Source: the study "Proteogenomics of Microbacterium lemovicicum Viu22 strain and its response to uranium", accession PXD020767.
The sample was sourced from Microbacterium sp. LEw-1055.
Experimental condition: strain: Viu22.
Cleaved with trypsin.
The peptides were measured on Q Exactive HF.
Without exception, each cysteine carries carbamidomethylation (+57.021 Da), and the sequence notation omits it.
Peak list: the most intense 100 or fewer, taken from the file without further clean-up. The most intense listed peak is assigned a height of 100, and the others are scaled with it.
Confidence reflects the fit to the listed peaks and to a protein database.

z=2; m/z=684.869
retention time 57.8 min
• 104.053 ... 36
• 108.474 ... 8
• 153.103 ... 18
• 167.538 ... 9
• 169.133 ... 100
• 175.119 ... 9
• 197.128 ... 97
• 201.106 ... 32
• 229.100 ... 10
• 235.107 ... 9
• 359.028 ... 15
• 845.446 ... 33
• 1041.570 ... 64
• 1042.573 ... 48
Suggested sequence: VPMPVIQQETAR
Match confidence: 90%
PTMs: none
Calculated monoisotopic mass: 1367.7231 Da
Intensity explained: 88%
Backbone bonds with an ion: 4 of 11
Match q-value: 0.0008
Stretches of unproven order: V1-P2, P4-V5, I6-A11
Annotated peaks: {"175.119": "y1", "845.446": "y7", "1041.570": "y9", "197.128": "b2", "169.133": "a2", "201.106": "PM-CO internal", "229.100": "PM internal", "104.053": "immonium M", "1042.573": "y9 13C"}